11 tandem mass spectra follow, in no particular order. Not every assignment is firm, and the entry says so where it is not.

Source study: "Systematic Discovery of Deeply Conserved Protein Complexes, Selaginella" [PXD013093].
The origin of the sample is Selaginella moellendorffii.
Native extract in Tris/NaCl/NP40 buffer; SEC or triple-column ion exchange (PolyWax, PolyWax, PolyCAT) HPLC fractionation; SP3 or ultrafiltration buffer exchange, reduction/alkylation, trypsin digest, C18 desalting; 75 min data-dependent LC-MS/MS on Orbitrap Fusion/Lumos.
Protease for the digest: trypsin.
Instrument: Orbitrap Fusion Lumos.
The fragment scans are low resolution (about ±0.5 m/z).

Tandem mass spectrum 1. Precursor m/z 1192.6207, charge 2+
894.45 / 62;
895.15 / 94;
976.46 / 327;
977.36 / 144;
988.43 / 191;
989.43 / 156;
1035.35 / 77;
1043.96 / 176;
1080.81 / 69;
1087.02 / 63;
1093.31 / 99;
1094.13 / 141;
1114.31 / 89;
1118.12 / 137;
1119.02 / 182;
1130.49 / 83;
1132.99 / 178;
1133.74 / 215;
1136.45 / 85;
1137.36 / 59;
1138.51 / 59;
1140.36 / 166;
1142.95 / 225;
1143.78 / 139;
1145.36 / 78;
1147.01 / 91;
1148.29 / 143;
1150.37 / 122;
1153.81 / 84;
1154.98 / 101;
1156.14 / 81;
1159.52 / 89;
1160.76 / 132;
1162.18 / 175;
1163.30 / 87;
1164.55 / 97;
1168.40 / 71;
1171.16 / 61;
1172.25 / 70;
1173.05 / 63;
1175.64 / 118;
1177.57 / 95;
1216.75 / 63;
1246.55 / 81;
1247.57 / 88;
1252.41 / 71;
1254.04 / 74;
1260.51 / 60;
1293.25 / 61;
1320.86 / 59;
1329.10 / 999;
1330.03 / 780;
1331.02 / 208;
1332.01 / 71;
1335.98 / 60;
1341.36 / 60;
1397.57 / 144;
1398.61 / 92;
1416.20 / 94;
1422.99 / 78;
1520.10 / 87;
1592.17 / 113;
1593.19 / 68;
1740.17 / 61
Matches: {"IPVQAHFGELDQLAGFSDVAAAK": 0.60, "TNENGEFWVAIHALRKPVM(ox)R": 0.05}
Peak labels for the leading candidate: 1177.57 [y_12], 1159.52 [y_12-H2O]

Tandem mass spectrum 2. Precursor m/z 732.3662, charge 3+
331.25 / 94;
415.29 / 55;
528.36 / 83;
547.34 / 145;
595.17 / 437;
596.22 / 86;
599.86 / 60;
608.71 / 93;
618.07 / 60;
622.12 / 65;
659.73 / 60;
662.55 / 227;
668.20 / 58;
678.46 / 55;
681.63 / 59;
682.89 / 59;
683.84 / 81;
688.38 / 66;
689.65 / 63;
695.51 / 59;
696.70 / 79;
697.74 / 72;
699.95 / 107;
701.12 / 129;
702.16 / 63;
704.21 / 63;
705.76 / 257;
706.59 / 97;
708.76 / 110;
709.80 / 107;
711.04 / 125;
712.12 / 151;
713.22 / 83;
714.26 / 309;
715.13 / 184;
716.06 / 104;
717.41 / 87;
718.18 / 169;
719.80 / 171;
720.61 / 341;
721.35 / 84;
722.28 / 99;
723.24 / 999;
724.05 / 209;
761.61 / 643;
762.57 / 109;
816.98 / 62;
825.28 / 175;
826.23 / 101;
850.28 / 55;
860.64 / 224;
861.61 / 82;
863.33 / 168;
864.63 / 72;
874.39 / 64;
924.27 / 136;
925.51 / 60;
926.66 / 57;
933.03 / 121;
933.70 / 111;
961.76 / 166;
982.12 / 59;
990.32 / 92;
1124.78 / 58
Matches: {"ESDTLKPGDKYTVVDTDVGR": 0.99}
PTMs: none; Intensity explained: 25%; Bond coverage: 7 of 19; Species: Selaginella moellendorffii
Peak labels: 761.61 [y_7], 662.55 [y_6], 860.64 [y_8], 825.28 [b_15²⁺], 718.18 [b_13²⁺], 961.76 [y_9], 547.34 [y_5], 762.57 [y_7 isotope], 990.32 [y_18²⁺], 861.61 [y_8 isotope], 704.21 [y_13-H2O²⁺], 1124.78 [y_10]

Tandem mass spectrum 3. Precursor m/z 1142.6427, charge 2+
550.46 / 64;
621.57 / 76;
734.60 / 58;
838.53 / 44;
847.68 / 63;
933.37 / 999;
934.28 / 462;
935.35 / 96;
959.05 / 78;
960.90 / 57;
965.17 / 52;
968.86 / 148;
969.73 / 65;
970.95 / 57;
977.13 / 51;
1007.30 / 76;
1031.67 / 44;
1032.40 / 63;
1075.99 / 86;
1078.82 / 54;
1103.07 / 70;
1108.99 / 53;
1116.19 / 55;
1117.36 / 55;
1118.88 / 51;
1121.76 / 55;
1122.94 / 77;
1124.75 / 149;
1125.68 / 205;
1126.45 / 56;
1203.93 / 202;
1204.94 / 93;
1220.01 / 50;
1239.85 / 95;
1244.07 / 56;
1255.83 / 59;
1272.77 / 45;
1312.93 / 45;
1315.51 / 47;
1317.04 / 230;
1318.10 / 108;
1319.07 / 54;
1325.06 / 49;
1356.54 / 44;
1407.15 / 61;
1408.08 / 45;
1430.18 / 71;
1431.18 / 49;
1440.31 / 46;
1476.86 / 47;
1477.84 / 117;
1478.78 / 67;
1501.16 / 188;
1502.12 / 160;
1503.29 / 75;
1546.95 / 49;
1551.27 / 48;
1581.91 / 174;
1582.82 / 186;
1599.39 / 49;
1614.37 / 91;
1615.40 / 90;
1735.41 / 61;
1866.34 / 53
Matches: {"LSNDQIIALLQDLLLAGTGTSK": 0.99}
PTMs: none; Intensity explained: 32%; Bond coverage: 11 of 21
Peak labels: 1317.04 [y_13], 1203.93 [y_12], 1501.16 [y_15], 1502.12 [y_15 isotope], 968.86 [b_9], 1318.10 [y_13 isotope], 1204.94 [y_12 isotope], 1614.37 [y_16], 1615.40 [y_16 isotope], 1075.99 [y_11], 621.57 [y_7], 1430.18 [y_14], 969.73 [b_9 isotope], 550.46 [y_6], 847.68 [y_9], 1735.41 [b_16], 734.60 [y_8], 960.90 [y_10], 1431.18 [y_14 isotope], 1325.06 [b_12], 1551.27 [b_14]

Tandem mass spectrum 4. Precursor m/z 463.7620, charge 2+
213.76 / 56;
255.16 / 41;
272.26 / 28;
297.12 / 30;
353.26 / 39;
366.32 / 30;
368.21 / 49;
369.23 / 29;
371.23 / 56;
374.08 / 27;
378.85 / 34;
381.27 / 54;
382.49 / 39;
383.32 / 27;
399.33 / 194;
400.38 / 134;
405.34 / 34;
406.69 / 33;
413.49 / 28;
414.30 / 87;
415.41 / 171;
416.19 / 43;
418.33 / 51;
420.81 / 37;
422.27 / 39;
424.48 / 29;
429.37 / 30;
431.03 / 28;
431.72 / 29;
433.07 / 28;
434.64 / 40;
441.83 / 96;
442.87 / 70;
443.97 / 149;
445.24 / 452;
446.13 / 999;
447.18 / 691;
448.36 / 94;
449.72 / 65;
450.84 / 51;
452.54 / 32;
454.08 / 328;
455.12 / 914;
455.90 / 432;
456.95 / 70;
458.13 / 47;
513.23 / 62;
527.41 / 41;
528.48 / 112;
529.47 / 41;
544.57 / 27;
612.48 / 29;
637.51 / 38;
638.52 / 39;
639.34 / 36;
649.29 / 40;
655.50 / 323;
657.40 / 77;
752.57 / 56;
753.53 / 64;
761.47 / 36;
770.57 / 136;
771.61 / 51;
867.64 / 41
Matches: {"RIEQQPR": 0.99}
PTMs: none; Intensity explained: 31%; Bond coverage: 5 of 6; Species: Selaginella moellendorffii
Peak labels: 455.12 [parent-H2O²⁺], 655.50 [b_5], 399.33 [b_3], 770.57 [y_6], 400.38 [y_3], 528.48 [y_4], 657.40 [y_5], 753.53 [y_6-NH3], 381.27 [b_3-H2O], 771.61 [y_6 isotope], 529.47 [y_4 isotope], 527.41 [b_4], 638.52 [b_5-NH3], 637.51 [b_5-H2O], 272.26 [y_2]

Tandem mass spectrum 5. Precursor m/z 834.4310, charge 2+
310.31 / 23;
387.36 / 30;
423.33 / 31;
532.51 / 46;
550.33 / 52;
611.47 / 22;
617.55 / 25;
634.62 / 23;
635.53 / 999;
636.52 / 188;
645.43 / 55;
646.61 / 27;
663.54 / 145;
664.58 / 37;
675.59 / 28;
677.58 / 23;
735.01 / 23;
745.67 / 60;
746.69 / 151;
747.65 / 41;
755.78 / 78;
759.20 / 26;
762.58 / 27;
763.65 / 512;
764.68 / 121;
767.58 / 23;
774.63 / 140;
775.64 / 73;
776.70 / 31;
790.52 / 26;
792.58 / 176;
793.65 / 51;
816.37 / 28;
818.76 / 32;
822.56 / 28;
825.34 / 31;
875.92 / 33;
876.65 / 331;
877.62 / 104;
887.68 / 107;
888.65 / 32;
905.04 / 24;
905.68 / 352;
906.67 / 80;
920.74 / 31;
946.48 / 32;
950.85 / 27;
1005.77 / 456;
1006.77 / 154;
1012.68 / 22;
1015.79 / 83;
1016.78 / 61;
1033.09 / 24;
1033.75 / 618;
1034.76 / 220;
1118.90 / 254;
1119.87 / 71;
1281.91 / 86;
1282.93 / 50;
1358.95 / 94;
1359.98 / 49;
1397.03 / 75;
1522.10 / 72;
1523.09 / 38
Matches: {"SALDYLELQPDLYK": 0.99}
PTMs: none; Intensity explained: 89%; Bond coverage: 11 of 13
Peak labels: 635.53 [y_5], 1033.75 [b_9], 763.65 [y_6], 1005.77 [y_8], 905.68 [b_8], 876.65 [y_7], 1118.90 [y_9], 1034.76 [b_9 isotope], 636.52 [y_5 isotope], 792.58 [b_7], 1006.77 [y_8 isotope], 746.69 [y_12-H2O²⁺ or y_6-NH3], 663.54 [b_6], 774.63 [b_7-H2O], 764.68 [y_6 isotope], 887.68 [b_8-H2O], 877.62 [y_7 isotope], 1358.95 [b_12], 1281.91 [y_10], 1015.79 [b_9-H2O], 906.67 [b_8 isotope], 755.78 [y_12²⁺], 1397.03 [y_11], 775.64 [b_7-H2O isotope], 1522.10 [b_13], 1119.87 [y_9 isotope], 745.67 [y_6-H2O], 550.33 [b_5], 793.65 [b_7 isotope], 1282.93 [y_10 isotope], 1359.98 [b_12 isotope], 532.51 [b_5-H2O], 1523.09 [b_13 isotope], 664.58 [b_6 isotope], 888.65 [b_8-H2O isotope], 423.33 [y_3], 387.36 [b_4], 617.55 [y_5-H2O], 310.31 [y_2]

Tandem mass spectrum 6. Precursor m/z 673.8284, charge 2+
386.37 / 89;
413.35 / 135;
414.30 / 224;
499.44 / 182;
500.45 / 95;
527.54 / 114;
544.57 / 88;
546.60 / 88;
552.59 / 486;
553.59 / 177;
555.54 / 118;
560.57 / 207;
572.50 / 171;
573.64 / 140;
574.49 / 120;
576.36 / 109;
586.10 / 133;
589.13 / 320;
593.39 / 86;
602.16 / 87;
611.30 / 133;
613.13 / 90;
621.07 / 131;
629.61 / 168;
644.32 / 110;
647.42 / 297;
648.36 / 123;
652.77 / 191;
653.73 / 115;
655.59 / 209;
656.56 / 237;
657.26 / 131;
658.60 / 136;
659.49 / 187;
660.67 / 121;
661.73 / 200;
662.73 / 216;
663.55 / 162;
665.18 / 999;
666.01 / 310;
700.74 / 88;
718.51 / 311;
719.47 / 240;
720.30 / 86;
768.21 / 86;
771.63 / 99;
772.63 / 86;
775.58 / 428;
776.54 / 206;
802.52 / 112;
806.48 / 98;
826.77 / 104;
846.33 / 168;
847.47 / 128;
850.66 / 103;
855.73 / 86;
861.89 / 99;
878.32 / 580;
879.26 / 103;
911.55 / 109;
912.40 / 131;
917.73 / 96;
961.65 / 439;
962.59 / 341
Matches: {"SGGAIWGAAADNTR": 0.99}
PTMs: none; Intensity explained: 31%; Bond coverage: 6 of 13
Peak labels: 665.18 [parent-H2O²⁺], 961.65 [y_9], 775.58 [y_8], 962.59 [y_9 isotope], 718.51 [y_7], 647.42 [y_6], 776.54 [y_8 isotope], 572.50 [b_6], 648.36 [y_6 isotope], 576.36 [y_5], 771.63 [b_9], 386.37 [b_5], 602.16 [y_12²⁺]

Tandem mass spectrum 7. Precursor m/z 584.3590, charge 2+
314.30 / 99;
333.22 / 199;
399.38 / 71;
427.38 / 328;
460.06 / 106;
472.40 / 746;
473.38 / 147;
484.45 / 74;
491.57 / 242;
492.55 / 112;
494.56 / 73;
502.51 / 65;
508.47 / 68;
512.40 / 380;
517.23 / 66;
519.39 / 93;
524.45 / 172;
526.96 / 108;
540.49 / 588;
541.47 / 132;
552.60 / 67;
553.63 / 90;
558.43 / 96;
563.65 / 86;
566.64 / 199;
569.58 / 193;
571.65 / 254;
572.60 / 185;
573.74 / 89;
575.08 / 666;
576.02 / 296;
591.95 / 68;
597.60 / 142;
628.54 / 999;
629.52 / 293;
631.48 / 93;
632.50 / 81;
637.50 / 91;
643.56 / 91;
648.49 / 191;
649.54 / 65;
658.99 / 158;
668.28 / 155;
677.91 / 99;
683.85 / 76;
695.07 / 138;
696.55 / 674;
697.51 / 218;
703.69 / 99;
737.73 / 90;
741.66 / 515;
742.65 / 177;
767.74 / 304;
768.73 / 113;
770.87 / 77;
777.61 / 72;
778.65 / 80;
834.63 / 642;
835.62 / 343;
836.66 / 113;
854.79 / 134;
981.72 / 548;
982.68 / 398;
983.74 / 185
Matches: {"IAEIIGVPSIR": 0.99}
PTMs: none; Intensity explained: 40%; Bond coverage: 6 of 10
Peak labels: 628.54 [y_6], 472.40 [y_4], 696.55 [b_7], 540.49 [b_5], 741.66 [y_7], 427.38 [b_4], 629.52 [y_6 isotope], 697.51 [b_7 isotope], 983.74 [y_9], 742.65 [y_7 isotope], 473.38 [y_4 isotope], 597.60 [b_6], 854.79 [y_8], 541.47 [b_5 isotope], 314.30 [b_3], 399.38 [a_4]

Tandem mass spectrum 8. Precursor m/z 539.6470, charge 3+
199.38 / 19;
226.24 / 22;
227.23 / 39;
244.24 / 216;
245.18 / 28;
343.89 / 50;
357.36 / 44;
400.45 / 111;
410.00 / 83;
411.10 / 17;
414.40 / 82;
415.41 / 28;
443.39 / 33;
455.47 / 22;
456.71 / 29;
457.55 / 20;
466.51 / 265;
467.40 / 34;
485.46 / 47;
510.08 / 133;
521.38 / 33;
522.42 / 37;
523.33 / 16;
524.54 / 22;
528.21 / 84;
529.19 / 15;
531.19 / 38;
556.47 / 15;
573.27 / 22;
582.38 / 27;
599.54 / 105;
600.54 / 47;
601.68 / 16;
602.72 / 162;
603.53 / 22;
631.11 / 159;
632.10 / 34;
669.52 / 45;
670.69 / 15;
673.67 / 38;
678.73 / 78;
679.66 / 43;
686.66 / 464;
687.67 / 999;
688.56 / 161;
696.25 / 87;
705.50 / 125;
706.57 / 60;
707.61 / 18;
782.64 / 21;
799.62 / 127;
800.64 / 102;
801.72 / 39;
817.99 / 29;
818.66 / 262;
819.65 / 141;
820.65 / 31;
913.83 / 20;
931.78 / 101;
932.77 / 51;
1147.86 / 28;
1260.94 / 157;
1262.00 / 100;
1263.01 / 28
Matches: {"LLDLSYLLSNAGLPK": 0.99}
PTMs: none; Intensity explained: 80%; Bond coverage: 10 of 14
Peak labels: 687.67 [b_13²⁺], 686.66 [y_7], 466.51 [b_8²⁺], 818.66 [b_7], 244.24 [y_2], 602.72 [b_11²⁺], 631.11 [b_12²⁺], 1260.94 [b_12], 819.65 [b_7 isotope], 510.08 [b_9²⁺], 799.62 [y_8], 705.50 [b_6], 400.45 [y_8²⁺], 599.54 [y_6], 931.78 [b_8], 1262.00 [b_12 isotope], 696.25 [y_13²⁺], 410.00 [b_7²⁺], 414.40 [y_4], 678.73 [b_13-H2O²⁺], 706.57 [b_6 isotope], 932.77 [b_8 isotope], 343.89 [y_7²⁺], 485.46 [y_5], 600.54 [y_6 isotope], 669.52 [y_7-NH3], 357.36 [y_3], 415.41 [y_4 isotope], 226.24 [y_2-H2O], 455.47 [b_4], 524.54 [b_5-H2O], 782.64 [y_8-NH3], 199.38 [a_2], 670.69 [y_7-NH3 isotope]

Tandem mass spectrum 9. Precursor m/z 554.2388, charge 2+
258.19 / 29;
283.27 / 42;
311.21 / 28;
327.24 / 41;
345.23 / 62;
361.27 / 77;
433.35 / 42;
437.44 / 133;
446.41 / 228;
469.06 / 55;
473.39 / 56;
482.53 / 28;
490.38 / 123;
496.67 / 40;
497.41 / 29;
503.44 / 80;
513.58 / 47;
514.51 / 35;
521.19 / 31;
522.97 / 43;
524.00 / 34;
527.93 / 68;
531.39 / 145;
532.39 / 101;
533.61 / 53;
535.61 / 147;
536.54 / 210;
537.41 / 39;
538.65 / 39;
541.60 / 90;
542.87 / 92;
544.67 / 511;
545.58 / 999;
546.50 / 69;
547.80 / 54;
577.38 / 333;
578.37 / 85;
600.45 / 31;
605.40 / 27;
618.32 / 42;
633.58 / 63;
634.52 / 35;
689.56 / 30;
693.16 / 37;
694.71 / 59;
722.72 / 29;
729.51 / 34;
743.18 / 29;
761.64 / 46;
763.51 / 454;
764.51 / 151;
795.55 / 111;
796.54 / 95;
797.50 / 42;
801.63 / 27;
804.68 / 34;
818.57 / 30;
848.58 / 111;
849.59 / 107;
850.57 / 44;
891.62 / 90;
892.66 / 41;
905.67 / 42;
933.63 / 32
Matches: {"DTQWSEGER": 0.99}
PTMs: none; Intensity explained: 51%; Bond coverage: 6 of 8
Peak labels: 545.58 [parent-H2O²⁺], 763.51 [y_6], 577.38 [y_5], 446.41 [y_7²⁺], 764.51 [y_6 isotope], 531.39 [b_4], 437.44 [y_7-H2O²⁺], 490.38 [y_4], 891.62 [y_7], 578.37 [y_5 isotope], 361.27 [y_3], 345.23 [b_3], 473.39 [y_4-NH3], 618.32 [b_5], 327.24 [b_3-H2O], 892.66 [y_7 isotope], 729.51 [b_6-H2O], 933.63 [b_8], 600.45 [b_5-H2O]

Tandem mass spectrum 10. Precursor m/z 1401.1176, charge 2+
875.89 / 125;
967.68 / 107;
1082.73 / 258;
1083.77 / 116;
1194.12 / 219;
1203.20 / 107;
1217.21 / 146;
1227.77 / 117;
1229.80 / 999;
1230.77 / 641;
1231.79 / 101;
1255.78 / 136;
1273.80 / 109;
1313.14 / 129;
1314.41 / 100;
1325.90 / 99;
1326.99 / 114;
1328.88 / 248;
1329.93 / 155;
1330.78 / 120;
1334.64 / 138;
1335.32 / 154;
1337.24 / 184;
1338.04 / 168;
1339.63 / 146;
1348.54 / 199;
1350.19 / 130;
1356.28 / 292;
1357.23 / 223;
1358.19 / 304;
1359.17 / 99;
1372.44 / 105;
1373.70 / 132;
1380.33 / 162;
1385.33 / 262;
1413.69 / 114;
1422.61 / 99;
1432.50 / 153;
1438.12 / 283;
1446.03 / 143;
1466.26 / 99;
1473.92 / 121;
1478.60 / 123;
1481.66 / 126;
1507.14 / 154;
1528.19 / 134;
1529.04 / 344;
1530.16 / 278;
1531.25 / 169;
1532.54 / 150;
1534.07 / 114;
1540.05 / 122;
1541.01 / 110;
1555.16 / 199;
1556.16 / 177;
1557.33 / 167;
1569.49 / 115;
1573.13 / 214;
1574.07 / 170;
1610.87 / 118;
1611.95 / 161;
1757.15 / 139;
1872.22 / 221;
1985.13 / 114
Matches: {"LADDEDGTLDDIEAVFDDSEDQFVK": 0.90}
PTMs: none; Intensity explained: 35%; Bond coverage: 8 of 24
Peak labels: 1229.80 [y_10], 1230.77 [y_10 isotope], 1529.04 [y_13], 1530.16 [y_13 isotope], 1082.73 [y_9], 1328.88 [y_11], 1872.22 [y_16], 1329.93 [y_11 isotope], 1757.15 [y_15], 1255.78 [b_12-H2O], 1473.92 [b_14], 1083.77 [y_9 isotope], 1985.13 [y_17], 1273.80 [b_12], 967.68 [y_8]

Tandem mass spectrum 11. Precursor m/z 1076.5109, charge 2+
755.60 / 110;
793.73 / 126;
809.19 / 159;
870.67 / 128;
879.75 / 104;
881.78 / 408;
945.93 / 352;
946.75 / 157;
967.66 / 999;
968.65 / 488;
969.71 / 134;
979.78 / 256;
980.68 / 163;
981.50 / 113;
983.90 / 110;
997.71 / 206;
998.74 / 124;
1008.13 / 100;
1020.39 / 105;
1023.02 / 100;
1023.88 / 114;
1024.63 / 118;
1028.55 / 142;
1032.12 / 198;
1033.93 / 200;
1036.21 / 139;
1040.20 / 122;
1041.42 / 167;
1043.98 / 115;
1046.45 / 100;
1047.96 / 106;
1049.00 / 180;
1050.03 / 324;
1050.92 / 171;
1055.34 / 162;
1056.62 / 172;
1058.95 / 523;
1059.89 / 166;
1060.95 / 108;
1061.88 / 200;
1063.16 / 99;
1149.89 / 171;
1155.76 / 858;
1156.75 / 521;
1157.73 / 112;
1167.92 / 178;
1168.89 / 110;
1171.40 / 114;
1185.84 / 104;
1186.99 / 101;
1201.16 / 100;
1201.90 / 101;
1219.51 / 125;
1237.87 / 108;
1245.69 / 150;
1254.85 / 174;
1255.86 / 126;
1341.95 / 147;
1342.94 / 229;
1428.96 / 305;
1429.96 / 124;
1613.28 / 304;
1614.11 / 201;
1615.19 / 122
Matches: {"YVLGGSFSSVSTPDSTQYEK": 0.90}
PTMs: none; Intensity explained: 41%; Bond coverage: 7 of 19
Peak labels: 967.66 [y_8], 1155.76 [y_10], 1156.75 [y_10 isotope], 968.65 [y_8 isotope], 945.93 [y_18²⁺], 1428.96 [y_13], 979.78 [b_10-H2O], 997.71 [b_10], 1254.85 [y_11], 980.68 [b_10-H2O isotope], 1341.95 [y_12], 870.67 [y_7 or a_9], 1255.86 [y_11 isotope], 998.74 [b_10 isotope], 1429.96 [y_13 isotope], 755.60 [y_6], 1185.84 [b_12]